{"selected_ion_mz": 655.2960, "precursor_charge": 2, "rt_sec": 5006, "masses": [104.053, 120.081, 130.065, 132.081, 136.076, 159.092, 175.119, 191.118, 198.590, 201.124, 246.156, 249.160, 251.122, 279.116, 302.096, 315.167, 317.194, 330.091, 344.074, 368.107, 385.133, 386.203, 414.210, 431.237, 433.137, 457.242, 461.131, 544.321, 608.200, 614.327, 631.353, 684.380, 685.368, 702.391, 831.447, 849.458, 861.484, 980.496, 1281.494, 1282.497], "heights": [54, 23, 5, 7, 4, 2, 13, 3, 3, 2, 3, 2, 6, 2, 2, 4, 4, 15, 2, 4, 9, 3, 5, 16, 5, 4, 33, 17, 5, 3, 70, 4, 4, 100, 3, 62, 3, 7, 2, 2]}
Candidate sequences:
#1 C(pyrocam)WMFASLNAAR (75%)
Observed mass: 1308.577 Da
Peak annotations: {"104.053": "imm M", "120.081": "imm F", "159.092": "imm W", "175.119": "y1+", "201.124": "int SL", "246.156": "y2+", "251.122": "int MF-CO", "279.116": "int MF", "302.096": "a2+", "315.167": "int SLN", "317.194": "y3+", "330.091": "b2+", "386.203": "int ASLN", "414.210": "y4-NH3+", "431.237": "y4+", "433.137": "a3+", "461.131": "b3+", "544.321": "y5+", "608.200": "b4+", "614.327": "y6-NH3+", "631.353": "y6+", "684.380": "y7-H2O+", "685.368": "y7-NH3+", "702.391": "y7+", "831.447": "y8-H2O+", "849.458": "y8+", "980.496": "y9+"}

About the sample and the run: Recorded for this sample: organism: Treponema phagedenis; material: cell pellet. Protein digestion was performed with trypsin. The data come from Q Exactive.